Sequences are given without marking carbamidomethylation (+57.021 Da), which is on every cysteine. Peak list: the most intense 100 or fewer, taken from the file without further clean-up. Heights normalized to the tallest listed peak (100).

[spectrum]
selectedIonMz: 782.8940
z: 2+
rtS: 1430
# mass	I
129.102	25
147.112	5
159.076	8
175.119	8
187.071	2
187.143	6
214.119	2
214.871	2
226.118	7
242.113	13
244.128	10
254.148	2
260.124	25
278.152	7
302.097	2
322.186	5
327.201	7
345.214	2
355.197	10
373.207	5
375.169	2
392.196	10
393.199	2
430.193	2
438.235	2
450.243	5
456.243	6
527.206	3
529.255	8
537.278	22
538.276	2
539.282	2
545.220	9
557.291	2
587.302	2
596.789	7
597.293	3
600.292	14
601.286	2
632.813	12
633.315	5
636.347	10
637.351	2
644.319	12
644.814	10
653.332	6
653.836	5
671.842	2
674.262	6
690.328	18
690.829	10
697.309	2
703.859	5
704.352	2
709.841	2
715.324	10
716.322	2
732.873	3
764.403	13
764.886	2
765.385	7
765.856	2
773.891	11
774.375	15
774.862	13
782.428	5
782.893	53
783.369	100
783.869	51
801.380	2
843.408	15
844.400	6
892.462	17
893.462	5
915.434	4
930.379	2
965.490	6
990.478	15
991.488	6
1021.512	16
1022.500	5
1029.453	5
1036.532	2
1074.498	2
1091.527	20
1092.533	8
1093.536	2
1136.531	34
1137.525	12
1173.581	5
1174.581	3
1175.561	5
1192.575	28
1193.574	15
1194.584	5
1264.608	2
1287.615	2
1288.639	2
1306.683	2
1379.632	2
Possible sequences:
#1 TGTITTFKDAHNMK [99%]
Elemental formula: C67H109N19O22S | Calculated mass: 1563.7715 Da | Explained intensity: 48% | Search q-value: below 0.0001 | Protein match: Tr-type G domain-containing protein (A0A7M7G7I0) | Taxon: Nasonia vitripennis
Assigned peaks: y1-18 = 129.10, y1 = 147.11, b2 = 159.08, b3-18 = 242.11, KD internal = 244.13, b3 = 260.12, y2 = 278.15, a4 = 345.21, b4-18 = 355.20, b4 = 373.21, y3-17 = 375.17, y3 = 392.20, y3 13C = 393.20, b5-18 = 456.24, y4 = 529.26, b6-18 = 557.29, b11(2+) = 587.30, y10(2+) = 596.79, y10(2+) 13C = 597.29, y5 = 600.29, b12(2+) = 644.32, y11(2+) = 653.33, y11(2+) 13C = 653.84, y6-18 = 697.31, y12(2+) = 703.86, b7-18 = 704.35, b13(2+) = 709.84, y6 = 715.32, y6 13C = 716.32, precursor-18(2+) = 773.89, precursor-17(2+) = 774.38, precursor(2+) = 782.89, y7 = 843.41, b9 = 965.49, y8 = 990.48, y8 13C = 991.49, b10 = 1036.53, y9-17 = 1074.50, y9 = 1091.53, y9 13C = 1092.53, y9 13C2 = 1093.54, b11 = 1173.58, b11 13C = 1174.58, y10-17 = 1175.56, y10 = 1192.58, y10 13C = 1193.57, y10 13C2 = 1194.58, b12 = 1287.62, y11-17 = 1288.64
Probable co-eluting peptide: GEDKDEQQVSQFR (2+), giving y1 = 175.12, b2 = 187.07, b3 = 302.10, y2 = 322.19, b4 = 430.19, y3 = 450.24, y4 = 537.28, b5 = 545.22, y5 = 636.35, b6 = 674.26, y6 = 764.40, y7 = 892.46, b8 = 930.38, b9 = 1029.45, y9 = 1136.53

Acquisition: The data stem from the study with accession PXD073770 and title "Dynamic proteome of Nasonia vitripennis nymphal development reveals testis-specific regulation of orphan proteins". Sample: Nasonia vitripennis. Enzymatic digestion was performed using trypsin. Instrument = Q Exactive HF.